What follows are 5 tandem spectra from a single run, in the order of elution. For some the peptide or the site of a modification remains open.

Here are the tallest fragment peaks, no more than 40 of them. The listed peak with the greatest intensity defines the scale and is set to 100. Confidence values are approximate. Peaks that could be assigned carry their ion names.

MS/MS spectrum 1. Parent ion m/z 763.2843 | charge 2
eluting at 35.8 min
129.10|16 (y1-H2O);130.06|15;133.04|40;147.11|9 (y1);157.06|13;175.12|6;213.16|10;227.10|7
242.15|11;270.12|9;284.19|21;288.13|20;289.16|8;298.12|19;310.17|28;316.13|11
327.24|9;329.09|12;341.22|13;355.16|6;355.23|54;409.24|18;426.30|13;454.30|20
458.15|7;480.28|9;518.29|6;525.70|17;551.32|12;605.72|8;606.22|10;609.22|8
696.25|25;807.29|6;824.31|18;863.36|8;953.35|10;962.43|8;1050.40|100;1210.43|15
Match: SESEEDDEEEEAK
Certainty: 0.50

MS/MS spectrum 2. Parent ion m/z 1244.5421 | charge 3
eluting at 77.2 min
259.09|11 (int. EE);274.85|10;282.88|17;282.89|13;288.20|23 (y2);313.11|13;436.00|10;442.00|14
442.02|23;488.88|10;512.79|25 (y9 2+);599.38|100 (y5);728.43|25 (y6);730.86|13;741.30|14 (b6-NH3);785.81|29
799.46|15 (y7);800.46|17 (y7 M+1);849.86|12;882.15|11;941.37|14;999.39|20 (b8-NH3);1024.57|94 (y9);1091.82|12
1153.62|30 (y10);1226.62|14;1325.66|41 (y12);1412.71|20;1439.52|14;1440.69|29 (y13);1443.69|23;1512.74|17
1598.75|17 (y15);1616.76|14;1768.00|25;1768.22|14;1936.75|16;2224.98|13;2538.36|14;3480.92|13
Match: QQDKEEEEEEEAAGASEENSADGDEPQAEPTILR selected as M+1
Certainty: 0.85
From protein: Trichohyalin-like (LOC115580185, A0A671TIU8)
Position in protein: 1678-1711

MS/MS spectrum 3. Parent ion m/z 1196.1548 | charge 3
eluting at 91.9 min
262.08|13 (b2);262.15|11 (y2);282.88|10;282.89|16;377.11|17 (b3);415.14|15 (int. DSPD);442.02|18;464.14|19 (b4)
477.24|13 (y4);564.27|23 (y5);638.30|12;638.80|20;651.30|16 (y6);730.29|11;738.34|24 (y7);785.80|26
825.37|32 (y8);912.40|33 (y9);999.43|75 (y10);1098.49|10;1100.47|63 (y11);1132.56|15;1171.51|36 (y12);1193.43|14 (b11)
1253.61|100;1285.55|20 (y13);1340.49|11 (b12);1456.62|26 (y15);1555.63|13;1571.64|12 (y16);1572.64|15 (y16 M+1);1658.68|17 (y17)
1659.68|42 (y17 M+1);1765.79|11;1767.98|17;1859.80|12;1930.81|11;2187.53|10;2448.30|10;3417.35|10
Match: TC[Carbamidomethyl]DSPDDSSLDFTSGAASLSDGNNATSSSSSSSQSR selected as M+1
Certainty: 0.20
Other contenders: TC[Carbamidomethyl]DSPDDSSLDFTSGAASLSDGN[Deamidated]NATSSSSSSSQSR (prob. 0.05)
A deamidated peptide is hard to tell from a heavier isotope of the unmodified one.

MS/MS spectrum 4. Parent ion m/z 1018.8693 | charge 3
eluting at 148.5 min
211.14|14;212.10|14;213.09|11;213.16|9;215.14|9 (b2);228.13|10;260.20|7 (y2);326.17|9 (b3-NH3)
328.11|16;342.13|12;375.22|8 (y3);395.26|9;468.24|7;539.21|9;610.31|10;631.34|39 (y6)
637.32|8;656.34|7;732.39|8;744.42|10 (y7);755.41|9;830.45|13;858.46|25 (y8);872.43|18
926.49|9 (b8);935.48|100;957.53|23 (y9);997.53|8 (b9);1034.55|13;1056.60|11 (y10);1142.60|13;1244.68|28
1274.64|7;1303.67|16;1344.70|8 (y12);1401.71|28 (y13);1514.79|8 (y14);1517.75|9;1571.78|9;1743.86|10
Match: TIQENLNLALNSASAIGC[Carbamidomethyl]QVVNIGAQDLK
Certainty: 0.90
From protein: Plastin-3 (LOC115568982, A0A671WPF7)
Position in protein: 170-198

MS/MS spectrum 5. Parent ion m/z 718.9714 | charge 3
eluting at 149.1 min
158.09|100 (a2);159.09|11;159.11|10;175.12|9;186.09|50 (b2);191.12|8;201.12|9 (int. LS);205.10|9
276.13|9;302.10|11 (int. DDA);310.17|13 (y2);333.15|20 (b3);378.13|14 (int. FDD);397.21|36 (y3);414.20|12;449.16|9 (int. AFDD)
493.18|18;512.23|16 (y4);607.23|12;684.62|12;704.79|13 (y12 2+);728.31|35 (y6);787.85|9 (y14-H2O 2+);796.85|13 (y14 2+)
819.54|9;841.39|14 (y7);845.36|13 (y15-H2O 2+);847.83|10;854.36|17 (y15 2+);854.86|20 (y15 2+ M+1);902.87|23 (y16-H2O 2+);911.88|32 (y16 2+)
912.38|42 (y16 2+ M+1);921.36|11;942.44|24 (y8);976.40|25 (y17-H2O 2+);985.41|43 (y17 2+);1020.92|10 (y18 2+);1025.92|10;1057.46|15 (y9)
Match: NAFDDAIAELDTLSEDSYK + a calcium ion in place of two protons (+37.947 Da) (site open)
Certainty: 0.90
From protein: Tyrosine 3-monooxygenase/tryptophan 5-monooxygenase activation protein, beta polypeptide like (LOC115567184, A0A671V5M6)
Position in protein: 198-216

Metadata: This sample is of Sparus aurata origin. The sample: material: skin mucus; treatment: repeated net-handling. The sample was digested using trypsin. Acquisition instrument: Q Exactive.